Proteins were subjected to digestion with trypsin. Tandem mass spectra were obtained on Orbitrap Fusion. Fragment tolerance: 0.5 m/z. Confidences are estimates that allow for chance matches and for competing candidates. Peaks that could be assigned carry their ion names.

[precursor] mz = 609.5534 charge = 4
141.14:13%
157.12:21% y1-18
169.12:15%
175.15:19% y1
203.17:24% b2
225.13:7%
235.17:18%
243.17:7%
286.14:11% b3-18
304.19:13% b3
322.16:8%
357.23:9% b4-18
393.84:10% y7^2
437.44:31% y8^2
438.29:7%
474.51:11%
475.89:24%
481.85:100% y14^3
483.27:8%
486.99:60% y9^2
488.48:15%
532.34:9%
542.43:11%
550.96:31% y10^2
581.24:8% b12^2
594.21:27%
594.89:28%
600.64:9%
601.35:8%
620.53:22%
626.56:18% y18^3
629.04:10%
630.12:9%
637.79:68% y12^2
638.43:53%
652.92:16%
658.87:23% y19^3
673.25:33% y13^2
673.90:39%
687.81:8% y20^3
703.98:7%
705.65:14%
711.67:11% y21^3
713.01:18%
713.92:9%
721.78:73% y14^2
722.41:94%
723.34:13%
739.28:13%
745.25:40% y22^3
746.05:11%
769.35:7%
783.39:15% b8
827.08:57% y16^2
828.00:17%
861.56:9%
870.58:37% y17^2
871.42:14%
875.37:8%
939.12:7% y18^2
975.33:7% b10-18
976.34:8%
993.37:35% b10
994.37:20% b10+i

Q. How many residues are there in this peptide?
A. Peptide length = 24 residues.

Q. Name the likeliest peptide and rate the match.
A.
  SDTASPHSPLPASSQVSPSSRPSR	0.99

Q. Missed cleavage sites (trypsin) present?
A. The peptide contains none.